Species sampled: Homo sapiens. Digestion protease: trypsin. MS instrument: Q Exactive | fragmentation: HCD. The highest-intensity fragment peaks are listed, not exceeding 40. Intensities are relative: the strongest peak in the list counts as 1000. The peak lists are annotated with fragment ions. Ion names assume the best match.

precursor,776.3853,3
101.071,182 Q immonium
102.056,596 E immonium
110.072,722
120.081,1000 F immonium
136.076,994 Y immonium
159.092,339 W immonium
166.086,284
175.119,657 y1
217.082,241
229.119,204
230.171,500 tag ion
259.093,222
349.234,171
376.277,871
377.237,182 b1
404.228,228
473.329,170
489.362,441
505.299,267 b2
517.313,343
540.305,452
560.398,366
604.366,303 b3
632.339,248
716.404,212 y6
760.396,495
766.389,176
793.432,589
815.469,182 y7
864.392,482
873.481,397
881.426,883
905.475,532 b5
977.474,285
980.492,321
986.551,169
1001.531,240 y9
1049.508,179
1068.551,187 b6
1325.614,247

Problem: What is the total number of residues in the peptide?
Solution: Number of residues: 17.

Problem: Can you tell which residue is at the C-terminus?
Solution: That is arginine (R).

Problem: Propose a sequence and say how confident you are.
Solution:
* [TMT6plex]-FQVWDYEEGEVEALLDR: 99%

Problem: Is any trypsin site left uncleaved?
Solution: None were missed.

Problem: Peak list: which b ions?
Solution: b1, b2, b3, b5 and b6.

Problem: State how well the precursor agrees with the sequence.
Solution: Calculated m/z 776.3846 implies an error of +0.9 ppm.